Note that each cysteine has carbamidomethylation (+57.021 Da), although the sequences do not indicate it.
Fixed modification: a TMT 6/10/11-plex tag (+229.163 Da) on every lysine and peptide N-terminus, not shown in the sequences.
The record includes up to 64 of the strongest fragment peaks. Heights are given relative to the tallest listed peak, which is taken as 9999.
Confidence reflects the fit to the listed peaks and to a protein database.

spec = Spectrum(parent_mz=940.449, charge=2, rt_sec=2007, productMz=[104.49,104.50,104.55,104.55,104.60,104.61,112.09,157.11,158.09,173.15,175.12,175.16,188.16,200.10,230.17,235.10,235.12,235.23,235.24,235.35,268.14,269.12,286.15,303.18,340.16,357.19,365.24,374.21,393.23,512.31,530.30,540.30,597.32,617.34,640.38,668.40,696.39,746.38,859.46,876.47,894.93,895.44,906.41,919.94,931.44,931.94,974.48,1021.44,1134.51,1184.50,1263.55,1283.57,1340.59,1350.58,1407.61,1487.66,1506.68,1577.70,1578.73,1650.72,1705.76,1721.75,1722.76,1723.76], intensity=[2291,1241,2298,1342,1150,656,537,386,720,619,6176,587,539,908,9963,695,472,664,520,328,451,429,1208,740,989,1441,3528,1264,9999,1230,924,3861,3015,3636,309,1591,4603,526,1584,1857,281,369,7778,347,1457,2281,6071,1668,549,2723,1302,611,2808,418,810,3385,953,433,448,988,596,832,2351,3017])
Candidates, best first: {"YFGVYDCESGVAQR": "confident, 99%"}
Modifications: only the fixed ones | Chemical formula: C80[13C]4H123N20[15N]O26S | Cleavages seen: 13 of 13 | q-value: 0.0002 | Protein: Alkyl hydroperoxide reductase C (DQK91_12665, A0A6P1ZEE0) | Location: 129-142 | Species: Oceanidesulfovibrio marinus | Precursor neutral mass: 1878.883 Da | Order taken from the database: none
Assigned peaks: {"175.12": "y1 +R", "303.18": "y2 +Q", "374.21": "y3 +A", "530.30": "y5 +GV", "617.34": "y6 +S", "746.38": "y7 +E", "906.41": "y8 +C", "1021.44": "y9 +D", "1184.50": "y10 +Y", "1283.57": "y11 +V", "1340.59": "y12 +G", "1487.66": "y13 +F", "393.23": "b1 +Y", "540.30": "b2 +F", "597.32": "b3 +G", "696.39": "b4 +V", "859.46": "b5 +Y", "974.48": "b6 +D", "1134.51": "b7 +C", "1263.55": "b8 +E", "1350.58": "b9 +S", "1407.61": "b10 +G", "1506.68": "b11 +V", "1577.70": "b12 +A", "1705.76": "b13 +Q", "157.11": "y1-H2O", "158.09": "y1-NH3", "286.15": "y2-NH3", "357.19": "y3-NH3", "365.24": "a1", "512.31": "a2", "668.40": "a4", "931.44": "precursor-H2O++", "931.94": "precursor-NH3++", "200.10": "AQ internal", "112.09": "immonium R-NH3", "230.17": "tag ion"}

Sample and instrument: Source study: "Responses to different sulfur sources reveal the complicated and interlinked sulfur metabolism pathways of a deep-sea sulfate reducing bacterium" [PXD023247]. organism=Oceanidesulfovibrio marinus. Conditions of this sample: run type: fraction series; strain: CS1; material: cells. The protease used was trypsin. Measured on Q Exactive Plus (HCD).